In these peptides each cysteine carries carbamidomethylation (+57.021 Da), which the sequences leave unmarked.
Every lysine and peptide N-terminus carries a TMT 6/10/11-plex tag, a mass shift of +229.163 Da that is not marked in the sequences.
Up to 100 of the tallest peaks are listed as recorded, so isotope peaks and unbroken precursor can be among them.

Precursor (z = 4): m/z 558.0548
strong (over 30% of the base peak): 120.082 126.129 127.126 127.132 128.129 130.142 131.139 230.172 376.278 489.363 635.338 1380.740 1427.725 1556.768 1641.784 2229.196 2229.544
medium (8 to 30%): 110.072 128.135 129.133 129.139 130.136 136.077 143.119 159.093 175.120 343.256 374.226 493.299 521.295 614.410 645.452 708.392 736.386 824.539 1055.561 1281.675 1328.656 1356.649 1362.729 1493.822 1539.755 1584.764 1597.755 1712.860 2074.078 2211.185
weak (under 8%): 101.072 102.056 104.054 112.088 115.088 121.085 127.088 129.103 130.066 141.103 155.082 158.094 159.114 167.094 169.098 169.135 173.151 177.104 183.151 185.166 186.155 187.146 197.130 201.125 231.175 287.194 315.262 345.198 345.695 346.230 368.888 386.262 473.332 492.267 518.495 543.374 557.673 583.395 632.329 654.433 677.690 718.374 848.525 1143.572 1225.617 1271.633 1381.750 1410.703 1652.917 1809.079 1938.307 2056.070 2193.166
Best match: unknown

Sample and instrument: The sample analysed here came from Cupriavidus necator H16. Sample conditions: strain: H16; material: cells. The digesting enzyme was trypsin. Recorded on Q Exactive. Peaks come from MaxQuant's processed lists, in which most multiply charged fragments are given as 1+.